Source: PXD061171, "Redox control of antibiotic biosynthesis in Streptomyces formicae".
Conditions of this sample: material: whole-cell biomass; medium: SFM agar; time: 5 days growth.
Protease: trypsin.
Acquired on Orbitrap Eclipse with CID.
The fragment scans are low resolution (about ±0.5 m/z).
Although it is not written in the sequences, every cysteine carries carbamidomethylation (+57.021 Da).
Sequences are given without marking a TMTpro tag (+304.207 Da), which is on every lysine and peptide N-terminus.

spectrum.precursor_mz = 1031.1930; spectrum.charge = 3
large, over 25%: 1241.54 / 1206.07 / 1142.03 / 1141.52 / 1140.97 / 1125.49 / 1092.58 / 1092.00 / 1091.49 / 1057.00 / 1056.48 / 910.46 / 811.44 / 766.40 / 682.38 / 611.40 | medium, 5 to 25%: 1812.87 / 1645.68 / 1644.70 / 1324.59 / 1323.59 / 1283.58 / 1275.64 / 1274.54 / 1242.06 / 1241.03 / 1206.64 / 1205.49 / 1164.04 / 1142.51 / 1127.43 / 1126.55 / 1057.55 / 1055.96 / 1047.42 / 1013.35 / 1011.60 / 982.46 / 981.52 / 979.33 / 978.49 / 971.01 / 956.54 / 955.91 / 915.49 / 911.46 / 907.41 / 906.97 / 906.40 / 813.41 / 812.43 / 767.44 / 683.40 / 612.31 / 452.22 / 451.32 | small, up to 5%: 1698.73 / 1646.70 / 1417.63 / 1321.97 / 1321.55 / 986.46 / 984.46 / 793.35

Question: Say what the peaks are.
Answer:
ion	m/z
y1	451.32
y2	611.40
y3	682.38
y4	811.44
y5	910.46
y6	981.52
y15(2+)	984.46
y18(2+)	1164.04
b5	766.40
b7	978.49
b8	1125.49
b10	1323.59
b13	1698.73
b14(2+)	906.40
b15(2+)	955.91
b17(2+)	1056.48
b18(2+)	1092.00
b19(2+)	1141.52
b20(2+)	1206.07
b21(2+)	1241.54
y4-H2O	793.35
b16-H2O(2+)	1011.60
y2 13C	612.31
y3 13C	683.40
b5 13C	767.44
y4 13C	812.43
y5 13C	911.46
y6 13C	982.46
b8 13C	1126.55
b10 13C	1324.59

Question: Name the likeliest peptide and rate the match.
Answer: FGAGEPDFPTPDYIVEAAVEACK, 99%